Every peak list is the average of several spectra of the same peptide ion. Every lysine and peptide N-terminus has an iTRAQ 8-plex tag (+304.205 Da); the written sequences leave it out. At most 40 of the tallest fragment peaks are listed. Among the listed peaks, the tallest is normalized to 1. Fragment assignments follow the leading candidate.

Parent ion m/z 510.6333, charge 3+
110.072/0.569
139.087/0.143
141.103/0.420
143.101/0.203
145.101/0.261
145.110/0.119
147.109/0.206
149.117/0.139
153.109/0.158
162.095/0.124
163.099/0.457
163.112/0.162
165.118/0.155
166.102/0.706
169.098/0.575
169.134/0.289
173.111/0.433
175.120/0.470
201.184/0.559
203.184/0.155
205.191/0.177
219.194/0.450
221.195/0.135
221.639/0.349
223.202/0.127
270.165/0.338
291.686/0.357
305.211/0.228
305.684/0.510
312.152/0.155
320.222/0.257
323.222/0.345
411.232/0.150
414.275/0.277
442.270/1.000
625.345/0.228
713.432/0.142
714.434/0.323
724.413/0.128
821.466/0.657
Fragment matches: 442.27 -> b1; 821.47 -> y7; 110.07 -> imm. H; 305.68 -> b3++; 175.12 -> y1; 221.64 -> b1++; 270.17 -> b2++; 414.28 -> a1; 625.35 -> y5; 305.21 -> tag ion; 312.15 -> int. PVD; 724.41 -> y6
Rank 1: HPAVPVDVVHR
Match probability: 99%
Competing matches: nothing close
Formula: C62[13C]7H112N21[15N]O17 | Share of listed intensity explained: 39% | Stretches of unproven order: D7-H10

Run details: The sample was sourced from Escherichia coli. Peptides were fragmented with HCD.